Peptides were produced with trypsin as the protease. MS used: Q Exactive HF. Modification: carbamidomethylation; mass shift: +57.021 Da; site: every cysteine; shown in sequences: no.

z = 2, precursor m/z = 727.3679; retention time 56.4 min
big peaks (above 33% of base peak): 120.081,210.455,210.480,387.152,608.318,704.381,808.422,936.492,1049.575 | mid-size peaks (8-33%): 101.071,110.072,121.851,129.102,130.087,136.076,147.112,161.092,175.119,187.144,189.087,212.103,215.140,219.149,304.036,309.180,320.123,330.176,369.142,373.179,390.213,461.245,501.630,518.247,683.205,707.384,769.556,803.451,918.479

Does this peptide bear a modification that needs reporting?
No.

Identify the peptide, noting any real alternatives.
DTSTLQTVFATNR
Conf.: near certain

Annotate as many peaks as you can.
immonium Q 101.071
immonium F 120.081
y1+ 175.119
int. TL-CO 187.144
a2+ 189.087
int. TL 215.140
y3-NH3+ 373.179
b4-H2O+ 387.152
y3+ 390.213
y4+ 461.245
b5+ 518.247
y5+ 608.318
y6+ 707.384
y7+ 808.422
y8-H2O+ 918.479
y8+ 936.492
y9+ 1049.575

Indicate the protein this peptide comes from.
NAD/NADP octopine/nopaline dehydrogenase, alpha-helical domain-containing protein (TGME49_290200, A0A125YGZ5), residues 305 to 317.